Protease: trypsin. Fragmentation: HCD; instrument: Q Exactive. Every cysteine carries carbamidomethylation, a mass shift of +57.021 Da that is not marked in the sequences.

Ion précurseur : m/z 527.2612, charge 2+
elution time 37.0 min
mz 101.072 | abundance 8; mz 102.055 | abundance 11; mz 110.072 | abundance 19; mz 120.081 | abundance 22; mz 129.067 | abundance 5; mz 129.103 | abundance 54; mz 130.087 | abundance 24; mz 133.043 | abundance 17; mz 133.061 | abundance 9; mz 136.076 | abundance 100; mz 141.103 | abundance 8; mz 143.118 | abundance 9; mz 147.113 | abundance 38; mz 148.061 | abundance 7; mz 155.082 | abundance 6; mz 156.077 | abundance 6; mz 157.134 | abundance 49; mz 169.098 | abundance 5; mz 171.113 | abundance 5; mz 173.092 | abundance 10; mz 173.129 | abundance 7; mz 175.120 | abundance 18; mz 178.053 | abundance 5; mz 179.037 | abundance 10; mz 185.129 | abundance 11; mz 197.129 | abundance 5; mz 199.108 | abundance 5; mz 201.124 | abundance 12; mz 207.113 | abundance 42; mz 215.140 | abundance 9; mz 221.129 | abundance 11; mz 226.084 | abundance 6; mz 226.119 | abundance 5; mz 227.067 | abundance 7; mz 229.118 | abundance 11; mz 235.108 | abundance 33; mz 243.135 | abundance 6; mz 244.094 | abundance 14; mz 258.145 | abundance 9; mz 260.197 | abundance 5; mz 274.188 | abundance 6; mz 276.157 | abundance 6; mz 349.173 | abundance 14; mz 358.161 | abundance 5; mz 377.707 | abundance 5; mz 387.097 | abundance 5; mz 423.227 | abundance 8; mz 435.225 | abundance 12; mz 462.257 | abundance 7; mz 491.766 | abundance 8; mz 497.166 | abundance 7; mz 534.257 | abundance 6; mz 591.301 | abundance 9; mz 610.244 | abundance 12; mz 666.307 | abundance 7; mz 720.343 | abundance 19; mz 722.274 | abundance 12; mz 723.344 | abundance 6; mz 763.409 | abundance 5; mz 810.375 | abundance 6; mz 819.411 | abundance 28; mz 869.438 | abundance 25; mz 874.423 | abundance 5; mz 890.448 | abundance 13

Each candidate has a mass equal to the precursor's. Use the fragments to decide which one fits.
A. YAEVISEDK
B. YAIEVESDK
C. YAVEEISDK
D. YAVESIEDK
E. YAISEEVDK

Answer: C
Matches among the b and y ions: 5 for A, 5 for B, 8 for C, 6 for D and 5 for E.

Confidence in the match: near certain
Fragment ions:
  147.113 y1 +K
  349.173 y3 +SD
  462.257 y4 +I
  591.301 y5 +E
  720.343 y6 +E
  819.411 y7 +V
  890.448 y8 +A
  235.108 b2 +YA
  129.103 y1-H2O
  130.087 y1-NH3
  207.113 a2
  358.161 VEE internal
  102.055 immonium E
  136.076 immonium Y